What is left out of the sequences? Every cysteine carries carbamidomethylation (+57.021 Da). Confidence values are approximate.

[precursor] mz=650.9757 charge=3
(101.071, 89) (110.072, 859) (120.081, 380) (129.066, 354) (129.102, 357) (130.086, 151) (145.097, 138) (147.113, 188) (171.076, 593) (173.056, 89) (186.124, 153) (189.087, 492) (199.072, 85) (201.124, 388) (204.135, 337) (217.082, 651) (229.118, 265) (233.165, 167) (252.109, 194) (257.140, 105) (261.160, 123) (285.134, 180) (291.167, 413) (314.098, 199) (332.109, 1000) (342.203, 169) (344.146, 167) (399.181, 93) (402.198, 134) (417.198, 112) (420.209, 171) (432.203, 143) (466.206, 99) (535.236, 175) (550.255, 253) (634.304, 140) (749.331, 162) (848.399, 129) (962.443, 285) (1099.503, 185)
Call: TDDIIFFHNVN[Deamidated]VDESGK, high
Modifications: deamidation on N11
Monoisotopic mass: 1949.9007 Da
Intensity explained: 86%
Bond coverage: 12 of 16
From protein: Odorant binding protein I f (Obp1f, Q9QYU9)
Stretches of unproven order: T1-D2, I4-F7
Peak identities: 110.072 [immonium H]; 120.081 [immonium F]; 129.102 [y1-18]; 130.086 [y1-17]; 147.113 [y1]; 186.124 [y2-18]; 189.087 [a2]; 199.072 [b2-18]; 201.124 [internal DI-28]; 204.135 [y2]; 217.082 [b2]; 229.118 [internal DI]; 233.165 [internal IF-28]; 252.109 [internal HN]; 257.140 [internal FH-28]; 261.160 [internal IF]; 285.134 [internal FH]; 291.167 [y3]; 314.098 [b3-18]; 332.109 [b3]; 342.203 [internal DII]; 344.146 [internal DDI]; 402.198 [y4-18]; 420.209 [y4]; 432.203 [internal FFH]; 466.206 [internal HNVN[Deamidated]]; 535.236 [y5]; 550.255 [y10^2+]; 634.304 [y6]; 749.331 [y7]; 848.399 [y8]; 962.443 [y9]; 1099.503 [y10]

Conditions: Biological source: Rattus norvegicus. The sample: method: nanoLC-MS/MS, data-dependent acquisition, label-free. Cleaved with trypsin.